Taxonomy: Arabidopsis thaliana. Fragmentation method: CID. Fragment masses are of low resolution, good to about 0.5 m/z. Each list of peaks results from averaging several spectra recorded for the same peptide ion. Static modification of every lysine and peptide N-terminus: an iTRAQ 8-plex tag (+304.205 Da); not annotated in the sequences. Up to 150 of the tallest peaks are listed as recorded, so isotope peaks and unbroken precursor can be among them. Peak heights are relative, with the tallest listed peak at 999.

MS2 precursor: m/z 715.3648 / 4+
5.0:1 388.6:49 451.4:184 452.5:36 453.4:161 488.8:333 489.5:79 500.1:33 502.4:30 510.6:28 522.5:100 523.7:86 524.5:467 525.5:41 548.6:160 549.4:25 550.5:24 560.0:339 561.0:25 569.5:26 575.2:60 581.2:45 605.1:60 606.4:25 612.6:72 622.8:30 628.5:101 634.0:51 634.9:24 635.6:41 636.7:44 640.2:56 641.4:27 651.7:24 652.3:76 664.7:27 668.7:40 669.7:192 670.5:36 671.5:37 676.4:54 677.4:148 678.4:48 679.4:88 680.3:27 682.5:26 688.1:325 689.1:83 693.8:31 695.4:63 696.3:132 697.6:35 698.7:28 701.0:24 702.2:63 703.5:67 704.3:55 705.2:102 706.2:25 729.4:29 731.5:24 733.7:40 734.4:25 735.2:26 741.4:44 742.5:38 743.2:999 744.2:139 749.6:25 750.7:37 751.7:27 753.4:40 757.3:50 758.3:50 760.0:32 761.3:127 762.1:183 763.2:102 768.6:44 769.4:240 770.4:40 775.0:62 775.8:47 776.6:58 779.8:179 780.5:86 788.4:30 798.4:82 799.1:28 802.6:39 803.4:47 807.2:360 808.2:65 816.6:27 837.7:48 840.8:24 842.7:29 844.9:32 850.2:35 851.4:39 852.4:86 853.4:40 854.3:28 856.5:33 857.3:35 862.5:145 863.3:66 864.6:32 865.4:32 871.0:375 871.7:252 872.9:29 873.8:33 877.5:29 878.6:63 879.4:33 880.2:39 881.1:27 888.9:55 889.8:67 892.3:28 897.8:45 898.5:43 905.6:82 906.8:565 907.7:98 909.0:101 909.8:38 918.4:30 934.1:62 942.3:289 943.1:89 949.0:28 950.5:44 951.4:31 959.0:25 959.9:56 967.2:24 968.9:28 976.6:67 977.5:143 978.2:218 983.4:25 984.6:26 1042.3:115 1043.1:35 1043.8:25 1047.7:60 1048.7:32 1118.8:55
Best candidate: TAAEVEAAAQQFNGYEFEGRPLR, very high
Modifications: only the fixed ones
Chemical formula: C119[13C]7H192N35[15N]O40
Explained intensity: 42%
Species: Arabidopsis thaliana
Labelled peaks:
| m/z | ion |
|---|---|
| 453.4 | b6^2 |
| 488.8 | b7^2 |
| 524.5 | b8^2 |
| 560.0 | b9^2 |
| 628.5 | y16^3 |
| 669.7 | y11^2 |
| 677.4 | b4 |
| 678.4 | b4 M+1 |
| 688.1 | b11^2 |
| 743.2 | y12^2 |
| 761.3 | b12^2 |
| 807.2 | y13^2 |
| 871.0 | y14^2 |
| 905.6 | b6 |
| 906.8 | y15^2 |
| 942.3 | y16^2 |
| 976.6 | b7 |
| 977.5 | y17^2 |
| 1042.3 | y18^2 |